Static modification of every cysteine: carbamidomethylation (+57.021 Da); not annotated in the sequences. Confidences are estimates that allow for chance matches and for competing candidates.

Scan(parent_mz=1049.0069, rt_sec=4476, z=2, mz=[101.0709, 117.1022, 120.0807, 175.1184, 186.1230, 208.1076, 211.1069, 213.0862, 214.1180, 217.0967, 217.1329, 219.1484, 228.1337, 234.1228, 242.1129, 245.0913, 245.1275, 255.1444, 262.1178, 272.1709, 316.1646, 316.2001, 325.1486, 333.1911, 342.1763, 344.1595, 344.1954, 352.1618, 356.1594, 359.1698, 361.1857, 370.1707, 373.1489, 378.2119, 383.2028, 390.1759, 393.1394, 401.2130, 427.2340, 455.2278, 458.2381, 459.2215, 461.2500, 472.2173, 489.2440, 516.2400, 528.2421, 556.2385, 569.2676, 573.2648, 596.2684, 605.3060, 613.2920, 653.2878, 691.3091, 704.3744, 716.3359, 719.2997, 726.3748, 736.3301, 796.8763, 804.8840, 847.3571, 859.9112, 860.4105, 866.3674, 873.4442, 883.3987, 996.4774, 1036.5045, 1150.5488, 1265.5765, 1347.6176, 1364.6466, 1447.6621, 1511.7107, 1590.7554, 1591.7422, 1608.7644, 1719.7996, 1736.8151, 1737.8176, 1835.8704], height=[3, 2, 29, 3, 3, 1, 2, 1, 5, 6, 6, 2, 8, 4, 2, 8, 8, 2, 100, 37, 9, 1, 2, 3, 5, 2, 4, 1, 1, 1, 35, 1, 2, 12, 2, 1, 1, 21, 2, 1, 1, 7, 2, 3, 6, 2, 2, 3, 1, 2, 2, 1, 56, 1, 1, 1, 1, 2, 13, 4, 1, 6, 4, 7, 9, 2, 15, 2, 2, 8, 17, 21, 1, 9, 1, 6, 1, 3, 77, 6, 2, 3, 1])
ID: FNVQPFVDNYFLPDEPR - near certain
Modifications: none; Formula: C99H137N23O28; Precursor error: -0.5 ppm; Matched intensity: 88%; Cleavages seen: 15 of 16; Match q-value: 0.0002; Neutral mass: 2095.999 Da; Order taken from the database: F1-N2
Annotated peaks:
| m/z | ion |
|---|---|
| 262.1178 | b2 |
| 1608.7644 | y13 |
| 613.2920 | y5 |
| 272.1709 | y2 |
| 361.1857 | b3 |
| 120.0807 | F immonium |
| 401.2130 | y3 |
| 1265.5765 | y10 |
| 1150.5488 | y9 |
| 873.4442 | y7 |
| 726.3748 | y6 |
| 1364.6466 | y11 |
| 860.4105 | y14-H2O 2+ 13C |
| 228.1337 | internal VQ |
| 245.1275 | internal PF |
| 245.0913 | b2-NH3 |
| 1036.5045 | y8 |
| 859.9112 | y14-H2O 2+ |
| 459.2215 | internal PFVD |
| 489.2440 | b4 |
| 1511.7107 | y12 |
| 217.1329 | internal PF-CO |
| 1719.7996 | y14-NH3 |
| 804.8840 | y13 2+ |
| 214.1180 | internal NV |
| 342.1763 | internal NVQ |
| 234.1228 | a2 |
| 344.1954 | internal PFV |
| 736.3301 | internal PFVDNY |
| 1591.7422 | y13-NH3 |
| 101.0709 | Q immonium |
| 472.2173 | b4-NH3 |
| 333.1911 | a3 |
| 1737.8176 | y14 13C |
| 175.1184 | y1 |
| 186.1230 | internal NV-CO |
| 255.1444 | y2-NH3 |
| 383.2028 | y3-H2O |
| 344.1595 | b3-NH3 |
| 596.2684 | y5-NH3 |
| 1736.8151 | y14 |
| 461.2500 | a4 |
| 573.2648 | internal PFVDN |
| 516.2400 | y4 |
| 569.2676 | b5-NH3 |
| 393.1394 | internal DNY |
| 1590.7554 | y13-H2O |
| 1347.6176 | y11-NH3 |
| 716.3359 | b6-NH3 |
| 213.0862 | internal PD |

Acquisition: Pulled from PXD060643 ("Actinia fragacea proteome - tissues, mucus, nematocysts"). In terms of species, the sample is from Actinia fragacea. Peptides were generated by digestion with trypsin. Mass spectrometer: Q Exactive HF.